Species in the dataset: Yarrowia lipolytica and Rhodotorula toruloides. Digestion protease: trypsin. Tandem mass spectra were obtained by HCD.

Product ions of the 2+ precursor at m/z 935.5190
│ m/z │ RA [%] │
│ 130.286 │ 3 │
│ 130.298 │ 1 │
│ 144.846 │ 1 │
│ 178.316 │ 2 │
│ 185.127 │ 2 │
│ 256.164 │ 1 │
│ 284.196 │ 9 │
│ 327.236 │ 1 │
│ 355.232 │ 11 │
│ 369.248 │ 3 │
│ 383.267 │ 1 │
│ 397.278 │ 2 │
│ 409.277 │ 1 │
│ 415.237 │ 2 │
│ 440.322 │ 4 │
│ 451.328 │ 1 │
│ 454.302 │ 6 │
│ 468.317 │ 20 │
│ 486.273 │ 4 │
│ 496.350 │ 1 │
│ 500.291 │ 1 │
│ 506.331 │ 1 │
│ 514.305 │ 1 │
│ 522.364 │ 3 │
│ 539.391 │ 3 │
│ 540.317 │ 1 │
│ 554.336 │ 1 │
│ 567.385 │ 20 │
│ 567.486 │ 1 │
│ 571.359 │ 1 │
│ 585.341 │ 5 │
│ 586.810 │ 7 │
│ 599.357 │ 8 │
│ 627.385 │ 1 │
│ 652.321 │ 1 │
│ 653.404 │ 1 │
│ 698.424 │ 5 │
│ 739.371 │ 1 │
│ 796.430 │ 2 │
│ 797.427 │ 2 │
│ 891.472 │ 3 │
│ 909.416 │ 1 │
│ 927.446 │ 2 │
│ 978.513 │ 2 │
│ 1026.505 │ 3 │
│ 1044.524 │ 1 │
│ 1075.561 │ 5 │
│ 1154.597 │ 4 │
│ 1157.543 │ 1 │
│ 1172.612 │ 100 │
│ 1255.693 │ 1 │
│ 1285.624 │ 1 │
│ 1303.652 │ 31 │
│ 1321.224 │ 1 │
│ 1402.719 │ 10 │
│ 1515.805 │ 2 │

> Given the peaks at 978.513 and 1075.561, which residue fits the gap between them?
The difference is 97.048, which corresponds to proline (P), residue mass 97.053.

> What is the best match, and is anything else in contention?
  ALVALVMPPSPTSTASTVK (prob. 0.99)

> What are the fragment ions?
[(185.127, "b2+"), (284.196, "b3+"), (327.236, "a4+"), (355.232, "b4+"), (383.267, "internal VALV"), (397.278, "internal LVAL"), (415.237, "internal ALVM"), (440.322, "a5+"), (468.317, "b5+"), (539.391, "a6+"), (567.385, "b6+"), (586.810, "y12++"), (698.424, "b7+"), (891.472, "y9+"), (978.513, "y10+"), (1075.561, "y11+"), (1154.597, "y12-H2O+"), (1172.612, "y12+"), (1303.652, "y13+"), (1402.719, "y14+"), (1515.805, "y15+")]

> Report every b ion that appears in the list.
b2, b3, b4, b5, b6 and b7.

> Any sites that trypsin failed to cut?
No site was missed.

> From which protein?
BY PROTMAP: gi|342319140|gb|EGU11091.1| putative Clathrin-coated vesicle protein [Rhodotorula glutinis ATCC 204091] (FGENESH: predicted gene_3.5, A0A0K3C9Z6, Rhodotorula toruloides), residues 925 to 943; the same sequence is also encoded elsewhere (other genes: 1).

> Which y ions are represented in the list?
y9, y10, y11, y12, y13, y14 and y15.